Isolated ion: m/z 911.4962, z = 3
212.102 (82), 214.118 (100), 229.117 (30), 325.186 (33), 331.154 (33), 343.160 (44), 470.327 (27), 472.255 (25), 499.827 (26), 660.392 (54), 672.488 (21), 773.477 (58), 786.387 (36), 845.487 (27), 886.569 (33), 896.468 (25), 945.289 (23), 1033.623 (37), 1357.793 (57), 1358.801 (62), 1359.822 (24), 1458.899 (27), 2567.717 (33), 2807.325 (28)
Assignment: NVEVGQTVAASFATPNLFLIALDLTK (90%)
Chemical formula: C125H202N30O38
Precursor mass error: -4.7 ppm
Intensity explained: 65%
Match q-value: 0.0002
Protein match: Putative Efflux transporter, RND family, MFP subunit, Macrolide-specific efflux protein (macA, A0A0K2G941)
Neutral mass: 2731.467 Da
Stretches of unproven order: N1-V2, V4-T14, P15-L17, A21-K26
Fragment assignments:
212.102 82 internal-PN
214.118 100 b2+
229.117 30 internal-VE
325.186 33 internal-PNL
331.154 33 none
343.160 44 b3+
470.327 27 none
472.255 25 internal-PNLF
499.827 26 none
660.392 54 y6+
672.488 21 none
773.477 58 y7+
786.387 36 none
845.487 27 none
886.569 33 y8+
896.468 25 none
945.289 23 none
1033.623 37 y9+
1357.793 57 y12+
1358.801 62 y12+ isotope
1359.822 24 none
1458.899 27 none
2567.717 33 none
2807.325 28 none

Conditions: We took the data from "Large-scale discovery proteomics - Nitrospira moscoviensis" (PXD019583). The analysed material came from Nitrospira moscoviensis. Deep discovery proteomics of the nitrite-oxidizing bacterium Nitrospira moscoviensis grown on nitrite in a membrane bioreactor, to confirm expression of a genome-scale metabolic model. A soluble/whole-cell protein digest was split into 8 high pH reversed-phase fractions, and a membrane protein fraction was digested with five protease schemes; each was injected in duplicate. Experimental condition: run type: fraction series; strain: M-1; genome: NZ_CP011801.1; material: cells; medium: NOB mineral salts medium with nitrite; setting: membrane bioreactor, steady state; extract: soluble protein fraction, high pH reversed-phase fractionated; fraction: high pH fraction 2. Protein digestion was performed with trypsin. The spectra were recorded on Q Exactive.